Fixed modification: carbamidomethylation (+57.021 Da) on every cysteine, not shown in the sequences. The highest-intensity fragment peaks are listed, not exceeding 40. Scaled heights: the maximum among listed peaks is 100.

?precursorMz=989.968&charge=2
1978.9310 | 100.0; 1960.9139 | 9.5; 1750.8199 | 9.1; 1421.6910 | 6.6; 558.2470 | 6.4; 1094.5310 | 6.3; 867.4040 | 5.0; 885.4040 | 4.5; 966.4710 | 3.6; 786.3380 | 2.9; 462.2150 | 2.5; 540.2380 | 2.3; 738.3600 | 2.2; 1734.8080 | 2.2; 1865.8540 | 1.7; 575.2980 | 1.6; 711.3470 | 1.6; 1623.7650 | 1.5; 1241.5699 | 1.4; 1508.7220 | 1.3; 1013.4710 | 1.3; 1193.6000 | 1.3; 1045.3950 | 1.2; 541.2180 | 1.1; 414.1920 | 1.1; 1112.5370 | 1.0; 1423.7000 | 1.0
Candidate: IDQGGSPMVQVEYLGEEK (secure, 99%)
Calculated monoisotopic mass: 1977.9354 Da
Backbone bonds with an ion: 12 of 17
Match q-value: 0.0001
Protein: non-chaperonin molecular chaperone ATPase (PDIGIT_LOCUS2044, A0A9W4U319)
Protein positions: 98-115
Taxon: Periconia digitata
Neutral mass: 1977.921 Da
Cleavage: one end was not made by the enzyme
Annotated peaks: b4 (414.1920); y4 (462.2150); b6-H2O (540.2380); b6-NH3 (541.2180); b6 (558.2470); y5 (575.2980); y12^2 (711.3470); y6 (738.3600); b8 (786.3380); y7 (867.4040); b9 (885.4040); y8 (966.4710); b10 (1013.4710); y9 (1094.5310); b11 (1112.5370); y10 (1193.6000); b12 (1241.5699); y12 (1421.6910); y13 (1508.7220); y16 (1750.8199); y17 (1865.8540); p (1978.9310)

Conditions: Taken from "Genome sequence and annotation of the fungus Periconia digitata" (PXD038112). Sample from Periconia digitata. Recorded for this sample: strain: Y3 (CNCM I-4278); material: mycelium. The proteins were cleaved with trypsin. Source instrument: timsTOF Pro.